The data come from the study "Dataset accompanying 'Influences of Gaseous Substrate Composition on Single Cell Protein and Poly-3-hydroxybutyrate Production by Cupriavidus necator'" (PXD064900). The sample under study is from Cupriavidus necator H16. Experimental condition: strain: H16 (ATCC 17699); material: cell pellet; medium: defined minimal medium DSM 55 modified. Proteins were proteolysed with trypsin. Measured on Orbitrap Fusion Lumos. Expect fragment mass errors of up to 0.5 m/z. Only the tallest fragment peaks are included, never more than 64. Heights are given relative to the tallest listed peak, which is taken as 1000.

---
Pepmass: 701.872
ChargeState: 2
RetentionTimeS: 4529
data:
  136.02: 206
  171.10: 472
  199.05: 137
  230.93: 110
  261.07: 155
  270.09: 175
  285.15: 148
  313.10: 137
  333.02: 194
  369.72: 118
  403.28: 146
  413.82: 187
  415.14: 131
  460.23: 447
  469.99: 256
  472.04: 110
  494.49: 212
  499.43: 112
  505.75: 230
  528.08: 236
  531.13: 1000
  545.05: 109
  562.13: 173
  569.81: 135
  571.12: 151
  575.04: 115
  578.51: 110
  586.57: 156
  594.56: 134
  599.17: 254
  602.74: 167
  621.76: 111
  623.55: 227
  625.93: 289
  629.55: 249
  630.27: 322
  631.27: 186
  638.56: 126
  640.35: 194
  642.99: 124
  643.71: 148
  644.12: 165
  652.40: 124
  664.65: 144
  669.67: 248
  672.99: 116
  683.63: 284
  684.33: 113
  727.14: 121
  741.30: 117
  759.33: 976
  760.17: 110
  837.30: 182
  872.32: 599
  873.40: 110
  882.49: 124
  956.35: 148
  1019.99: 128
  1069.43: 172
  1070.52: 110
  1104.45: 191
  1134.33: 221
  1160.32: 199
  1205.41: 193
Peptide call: VVANM[Oxidation]LEVAGVER
Posterior probability: 0.99
Modifications: oxidation on M5 | Formula: C59H103N17O20S | Matched intensity: 36% | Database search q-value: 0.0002 | From protein: Ribose-phosphate pyrophosphokinase (prsA, Q0KEP8) | Protein's organism: Cupriavidus necator | Order not shown by the fragments: N4-M5, V8-A9, G10-R13
Annotation: {"531.13": "y5 or b5", "759.33": "y7", "872.32": "y8", "171.10": "a2", "460.23": "y4", "630.27": "y6", "270.09": "b3", "602.74": "y11^2+", "199.05": "b2", "652.40": "y12^2+", "741.30": "y7-H2O", "873.40": "y8 13C", "760.17": "y7 13C"}